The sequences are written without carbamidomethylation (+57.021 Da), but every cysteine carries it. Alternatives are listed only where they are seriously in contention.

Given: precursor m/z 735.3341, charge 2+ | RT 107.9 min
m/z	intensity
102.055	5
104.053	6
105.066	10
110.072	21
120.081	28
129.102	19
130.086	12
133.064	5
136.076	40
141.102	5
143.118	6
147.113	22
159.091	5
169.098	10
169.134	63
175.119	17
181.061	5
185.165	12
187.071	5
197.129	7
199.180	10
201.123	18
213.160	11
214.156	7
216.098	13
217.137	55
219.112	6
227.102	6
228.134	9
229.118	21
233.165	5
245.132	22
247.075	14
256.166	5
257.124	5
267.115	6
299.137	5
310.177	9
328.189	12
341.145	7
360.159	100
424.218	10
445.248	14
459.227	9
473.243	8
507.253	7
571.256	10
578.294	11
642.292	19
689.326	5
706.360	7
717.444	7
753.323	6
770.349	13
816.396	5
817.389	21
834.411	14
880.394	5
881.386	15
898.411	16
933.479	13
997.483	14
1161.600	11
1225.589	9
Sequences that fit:
1) SQDGDVLDQW(ox)YK [speculative]
Identified fragments:
102.055	5	n/a
104.053	6	n/a
105.066	10	n/a
110.072	21	n/a
120.081	28	n/a
129.102	19	y1-H2O
130.086	12	y1-NH3
133.064	5	n/a
136.076	40	immonium Y
141.102	5	n/a
143.118	6	n/a
147.113	22	y1
159.091	5	immonium W
169.098	10	n/a
169.134	63	n/a
175.119	17	n/a
181.061	5	n/a
185.165	12	n/a
187.071	5	n/a
197.129	7	n/a
199.180	10	n/a
201.123	18	n/a
213.160	11	n/a
214.156	7	n/a
216.098	13	b2
217.137	55	n/a
219.112	6	n/a
227.102	6	n/a
228.134	9	n/a
229.118	21	n/a
233.165	5	n/a
245.132	22	n/a
247.075	14	n/a
256.166	5	n/a
257.124	5	n/a
267.115	6	n/a
299.137	5	n/a
310.177	9	y2
328.189	12	n/a
341.145	7	n/a
360.159	100	n/a
424.218	10	n/a
445.248	14	n/a
459.227	9	n/a
473.243	8	n/a
507.253	7	n/a
571.256	10	n/a
578.294	11	n/a
642.292	19	n/a
689.326	5	n/a
706.360	7	n/a
717.444	7	n/a
753.323	6	n/a
770.349	13	n/a
816.396	5	n/a
817.389	21	n/a
834.411	14	n/a
880.394	5	n/a
881.386	15	n/a
898.411	16	n/a
933.479	13	n/a
997.483	14	n/a
1161.600	11	n/a
1225.589	9	n/a

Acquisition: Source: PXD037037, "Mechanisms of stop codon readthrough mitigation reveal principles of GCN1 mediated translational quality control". Species listed for the study: Caenorhabditis elegans and Homo sapiens. Proteins were subjected to digestion with trypsin. These are HCD spectra acquired on Q Exactive HF.